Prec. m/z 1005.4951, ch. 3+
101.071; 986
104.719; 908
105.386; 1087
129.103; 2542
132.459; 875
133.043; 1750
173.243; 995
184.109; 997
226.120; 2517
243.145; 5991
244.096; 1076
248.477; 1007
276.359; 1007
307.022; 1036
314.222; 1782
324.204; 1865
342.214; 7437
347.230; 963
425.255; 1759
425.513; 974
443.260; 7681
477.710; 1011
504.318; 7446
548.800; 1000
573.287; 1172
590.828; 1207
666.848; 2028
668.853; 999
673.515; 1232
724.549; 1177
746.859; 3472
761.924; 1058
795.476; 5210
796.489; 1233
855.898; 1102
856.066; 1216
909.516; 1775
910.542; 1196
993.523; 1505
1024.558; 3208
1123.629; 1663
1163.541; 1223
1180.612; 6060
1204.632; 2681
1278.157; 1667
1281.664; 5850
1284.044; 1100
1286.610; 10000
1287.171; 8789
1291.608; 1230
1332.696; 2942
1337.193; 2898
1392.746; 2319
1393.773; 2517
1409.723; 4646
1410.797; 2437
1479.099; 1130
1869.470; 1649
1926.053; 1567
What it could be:
1. NKVTPN(deam)GYTLDQC(cam)IQTGVDNPGHPFIK (75%)
2. NKVTPNGYTLDQ(deam)C(cam)IQTGVDNPGHPFIK (10%)
Taxon: Homo sapiens
What each peak is, assuming the first: 101.07 [imm Q], 129.10 [y1-H2O], 133.04 [imm C(cam)], 226.12 [b2-NH3], 243.15 [b2], 314.22 [a3], 324.20 [b3-H2O], 342.21 [b3], 425.26 [b4-H2O], 443.26 [b4], 504.32 [y4], 1180.61 [y11], 1281.66 [y12], 1286.61 [y23++], 1409.72 [y13]

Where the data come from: Origin (species): Homo sapiens. Digestion was done with trypsin. Peptides were fragmented with HCD.